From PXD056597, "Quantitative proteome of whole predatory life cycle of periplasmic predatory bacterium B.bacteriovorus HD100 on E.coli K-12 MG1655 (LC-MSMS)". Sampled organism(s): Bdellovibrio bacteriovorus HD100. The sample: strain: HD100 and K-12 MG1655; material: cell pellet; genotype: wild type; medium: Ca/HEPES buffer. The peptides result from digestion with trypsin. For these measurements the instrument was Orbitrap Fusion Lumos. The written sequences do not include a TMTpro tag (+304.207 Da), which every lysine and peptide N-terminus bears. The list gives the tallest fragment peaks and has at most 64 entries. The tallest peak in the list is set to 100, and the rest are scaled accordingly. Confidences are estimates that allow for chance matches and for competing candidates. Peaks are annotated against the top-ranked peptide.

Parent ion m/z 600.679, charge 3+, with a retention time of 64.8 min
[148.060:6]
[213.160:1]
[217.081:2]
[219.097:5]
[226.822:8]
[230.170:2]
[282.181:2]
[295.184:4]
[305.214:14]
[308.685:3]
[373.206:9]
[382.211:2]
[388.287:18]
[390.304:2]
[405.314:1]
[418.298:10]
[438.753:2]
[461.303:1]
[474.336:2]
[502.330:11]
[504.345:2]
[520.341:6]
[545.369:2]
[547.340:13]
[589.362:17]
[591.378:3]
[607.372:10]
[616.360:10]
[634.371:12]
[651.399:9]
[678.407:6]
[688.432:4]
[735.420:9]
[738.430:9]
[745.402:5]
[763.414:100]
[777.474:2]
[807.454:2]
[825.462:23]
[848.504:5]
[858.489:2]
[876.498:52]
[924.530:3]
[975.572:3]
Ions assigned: y1 148.060 | y2 219.097 | y3 651.399 | y4 738.430 | y5 825.462 | y6 924.530 | b1 418.298 | b2 547.340 | b3 634.371 | b4 763.414 | b5 876.498 | b6 975.572 | y5-H2O 807.454 | b3-H2O 616.360 | b4-H2O 745.402 | b5-H2O 858.489 | a1 390.304 | a4 735.420 | a5 848.504 | internal LV 213.160 | internal ES 217.081 | internal SK-H2O 502.330 | internal KA 504.345 | internal SK 520.341 | internal SSK-H2O 589.362 | internal SKA 591.378 | internal SSK 607.372 | internal SSKA 678.407 | cleaved tag 305.214
Candidate: IESELVSSKAE
Probability: 99%
Alternative assignments: -
Mods: only the fixed ones; Chemical formula: C66[13C]14H136N14[15N]4O27; Calculated monoisotopic mass: 1799.0173 Da; Share of listed intensity explained: 85%; Bond coverage: 10 of 10; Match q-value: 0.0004; Observed mass: 1799.015 Da; Residues whose order the peaks leave open: none